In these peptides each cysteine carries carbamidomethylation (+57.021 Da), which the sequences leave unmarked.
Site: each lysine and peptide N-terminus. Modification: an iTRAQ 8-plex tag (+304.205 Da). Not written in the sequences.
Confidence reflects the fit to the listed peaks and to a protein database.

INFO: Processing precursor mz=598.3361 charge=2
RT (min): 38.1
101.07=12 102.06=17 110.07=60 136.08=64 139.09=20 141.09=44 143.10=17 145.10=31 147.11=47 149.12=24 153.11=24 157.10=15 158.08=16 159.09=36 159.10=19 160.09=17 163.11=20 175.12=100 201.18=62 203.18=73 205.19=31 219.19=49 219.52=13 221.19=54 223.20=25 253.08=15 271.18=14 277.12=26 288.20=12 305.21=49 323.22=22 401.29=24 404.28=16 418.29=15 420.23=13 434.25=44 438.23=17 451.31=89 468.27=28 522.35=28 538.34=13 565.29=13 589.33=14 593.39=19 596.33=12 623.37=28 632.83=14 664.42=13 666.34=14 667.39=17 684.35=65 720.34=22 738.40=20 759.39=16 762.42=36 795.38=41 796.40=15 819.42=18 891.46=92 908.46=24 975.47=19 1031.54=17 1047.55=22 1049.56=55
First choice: EMTELIR [98%]
Modifications: only the fixed ones
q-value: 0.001
Species: Penaeus vannamei
Neutral mass: 1194.658 Da
Peptide ends: one end was not made by the enzyme
Identified fragments:
y1	175.12
cleaved tag	305.21
b1	434.25
b4	795.38
y6	762.42
b5	908.46
y3	401.29
imm(E)	102.06
p-H2O²⁺	589.33
b3	666.34
y2-NH3	271.18
b2	565.29
y2	288.20

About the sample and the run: organism=Penaeus vannamei. The sample: material: hepatopancreas; treatment: white spot syndrome virus infection; time: 12 h post infection. Proteins were proteolysed with trypsin. MS instrument: Q Exactive HF.